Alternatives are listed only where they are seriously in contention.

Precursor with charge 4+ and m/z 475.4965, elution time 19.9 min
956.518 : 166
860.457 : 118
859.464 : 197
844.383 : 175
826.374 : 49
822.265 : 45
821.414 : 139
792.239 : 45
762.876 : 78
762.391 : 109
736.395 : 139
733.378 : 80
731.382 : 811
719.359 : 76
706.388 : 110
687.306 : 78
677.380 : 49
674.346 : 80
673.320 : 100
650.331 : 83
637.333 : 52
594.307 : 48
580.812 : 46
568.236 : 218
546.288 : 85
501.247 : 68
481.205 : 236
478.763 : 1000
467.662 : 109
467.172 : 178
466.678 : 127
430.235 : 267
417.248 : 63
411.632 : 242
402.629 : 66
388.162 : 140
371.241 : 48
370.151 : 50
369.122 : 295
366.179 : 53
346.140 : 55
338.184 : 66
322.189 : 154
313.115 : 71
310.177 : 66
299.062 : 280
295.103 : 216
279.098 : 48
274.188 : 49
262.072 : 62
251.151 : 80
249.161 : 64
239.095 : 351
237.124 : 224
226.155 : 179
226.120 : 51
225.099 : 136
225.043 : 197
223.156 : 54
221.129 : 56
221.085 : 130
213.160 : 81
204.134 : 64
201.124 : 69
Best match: VLYSHLDDPKGQEIER
Chance of being right: 0.99
Modifications: none
Molecular formula: C83H131N23O28
Calculated mass: 1897.9534 Da
Precursor mass error: +1.8 ppm
Share of listed intensity explained: 30%
Cleavages seen: 7 of 15
Residues the ladder does not order: V1-L2, Y3-H5, L6-D8, K10-G11, I14-R16
Interpreted peaks:
956.518 : 166 y8
860.457 : 118 unassigned
859.464 : 197 y7
844.383 : 175 unassigned
826.374 : 49 unassigned
822.265 : 45 unassigned
821.414 : 139 unassigned
792.239 : 45 unassigned
762.876 : 78 unassigned
762.391 : 109 unassigned
736.395 : 139 unassigned
733.378 : 80 unassigned
731.382 : 811 unassigned
719.359 : 76 unassigned
706.388 : 110 unassigned
687.306 : 78 unassigned
677.380 : 49 unassigned
674.346 : 80 y5
673.320 : 100 unassigned
650.331 : 83 y11++
637.333 : 52 unassigned
594.307 : 48 unassigned
580.812 : 46 unassigned
568.236 : 218 unassigned
546.288 : 85 y4
501.247 : 68 LYSH internal
481.205 : 236 HLDD internal
478.763 : 1000 y8++
467.662 : 109 unassigned
467.172 : 178 unassigned
466.678 : 127 unassigned
430.235 : 267 y7++
417.248 : 63 y3
411.632 : 242 unassigned
402.629 : 66 unassigned
388.162 : 140 YSH internal
371.241 : 48 unassigned
370.151 : 50 YSH-H2O internal
369.122 : 295 unassigned
366.179 : 53 HLD internal
346.140 : 55 unassigned
338.184 : 66 SHL internal
322.189 : 154 unassigned
313.115 : 71 unassigned
310.177 : 66 unassigned
299.062 : 280 unassigned
295.103 : 216 unassigned
279.098 : 48 unassigned
274.188 : 49 unassigned
262.072 : 62 unassigned
251.151 : 80 unassigned
249.161 : 64 unassigned
239.095 : 351 unassigned
237.124 : 224 unassigned
226.155 : 179 unassigned
226.120 : 51 unassigned
225.099 : 136 unassigned
225.043 : 197 unassigned
223.156 : 54 unassigned
221.129 : 56 unassigned
221.085 : 130 unassigned
213.160 : 81 b2
204.134 : 64 unassigned
201.124 : 69 unassigned

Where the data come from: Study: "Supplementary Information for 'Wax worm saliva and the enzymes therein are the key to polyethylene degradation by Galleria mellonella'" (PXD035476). Sample: Galleria mellonella. Conditions of this sample: material: saliva; time: larva; medium: beeswax. The enzyme used for digestion was trypsin. The peptides were measured on Q Exactive HF.